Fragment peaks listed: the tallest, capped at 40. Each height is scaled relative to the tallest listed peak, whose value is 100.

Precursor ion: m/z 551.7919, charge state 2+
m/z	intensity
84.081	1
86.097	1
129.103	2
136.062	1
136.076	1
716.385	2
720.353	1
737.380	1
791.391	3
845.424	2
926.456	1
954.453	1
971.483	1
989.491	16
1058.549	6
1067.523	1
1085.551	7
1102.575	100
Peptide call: TREHGRAYL (prob. 90%)
Modified residues: none | Formula: C47H75N17O14 | Intensity explained: 76% | Cleavages seen: 4 of 8 | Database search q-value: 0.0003 | Species: Homo sapiens | Measured neutral mass: 1101.569 Da
Identified fragments: 86.097 is imm L/I, 136.076 is imm Y, 716.385 is y(6), 720.353 is b(6)-17, 737.380 is b(6), 791.391 is b(7)-17, 845.424 is y(7), 954.453 is b(8)-17, 971.483 is b(8), 1102.575 is precursor

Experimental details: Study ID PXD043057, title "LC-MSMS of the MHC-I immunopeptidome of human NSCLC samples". Sample organism: Homo sapiens. The spectra come from peptides that were not subjected to protease digestion. Measured on orbitrap.